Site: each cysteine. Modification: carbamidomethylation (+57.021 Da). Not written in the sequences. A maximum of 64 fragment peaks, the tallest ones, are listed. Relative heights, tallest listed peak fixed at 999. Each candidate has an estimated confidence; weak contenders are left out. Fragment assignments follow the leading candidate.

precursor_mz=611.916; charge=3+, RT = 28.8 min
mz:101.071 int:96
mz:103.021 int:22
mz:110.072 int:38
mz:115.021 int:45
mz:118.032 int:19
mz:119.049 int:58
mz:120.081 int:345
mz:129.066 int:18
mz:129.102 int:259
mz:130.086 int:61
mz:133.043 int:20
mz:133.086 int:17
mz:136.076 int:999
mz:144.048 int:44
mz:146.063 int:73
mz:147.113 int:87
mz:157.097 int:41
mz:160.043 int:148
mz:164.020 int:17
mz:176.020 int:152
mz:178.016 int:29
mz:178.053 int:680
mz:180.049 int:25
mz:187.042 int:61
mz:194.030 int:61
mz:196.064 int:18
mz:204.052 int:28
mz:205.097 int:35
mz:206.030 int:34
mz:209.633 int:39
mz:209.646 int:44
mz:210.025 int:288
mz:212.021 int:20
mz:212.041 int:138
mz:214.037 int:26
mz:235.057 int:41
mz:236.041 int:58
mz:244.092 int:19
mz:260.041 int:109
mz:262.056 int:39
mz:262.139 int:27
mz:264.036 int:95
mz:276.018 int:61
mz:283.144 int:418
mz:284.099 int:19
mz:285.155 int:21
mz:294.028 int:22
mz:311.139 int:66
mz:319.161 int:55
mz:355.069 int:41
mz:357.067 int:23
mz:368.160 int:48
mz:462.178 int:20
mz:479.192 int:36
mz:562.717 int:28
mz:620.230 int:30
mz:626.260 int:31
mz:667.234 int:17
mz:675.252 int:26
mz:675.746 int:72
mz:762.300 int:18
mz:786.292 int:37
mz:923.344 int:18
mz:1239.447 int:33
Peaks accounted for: 101.071 -> immonium Q, 110.072 -> immonium H, 120.081 -> immonium F, 129.102 -> y1-H2O+, 130.086 -> y1-NH3+, 133.043 -> immonium C(cam), 136.076 -> immonium Y, 147.113 -> y1+, 157.097 -> int. GV, 205.097 -> int. FG, 244.092 -> int. QN[Deamidated], 262.139 -> y2+, 283.144 -> a2+, 285.155 -> int. GVQ, 311.139 -> b2+, 319.161 -> y3+, 368.160 -> b3+, 462.178 -> y7++, 479.192 -> y4+, 562.717 -> y9++, 620.230 -> y10++, 626.260 -> y5+, 675.252 -> y11-H2O++, 675.746 -> y11-NH3++, 762.300 -> y13++, 786.292 -> y6+, 923.344 -> y7+, 1239.447 -> y10+
Proposed sequence: YFGVQN[Deamidated]SNHCFCGDK - 90%; or YFGVQNSN[Deamidated]HCFCGDK - 5%
PTMs: deamidation on N6
Chemical formula: C78H108N22O26S2
Backbone bonds with an ion: 11 of 14
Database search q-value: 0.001
Order not fixed by the main ion series: Y1-F2, V4-Q5, S7-N8

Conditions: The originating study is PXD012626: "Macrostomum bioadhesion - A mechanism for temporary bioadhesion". Biological source: Macrostomum lignano. Experimental condition: strain: DV1; material: adhesive footprints. Digestion enzyme: trypsin. Fragmentation was carried out by HCD, with Q Exactive as the instrument.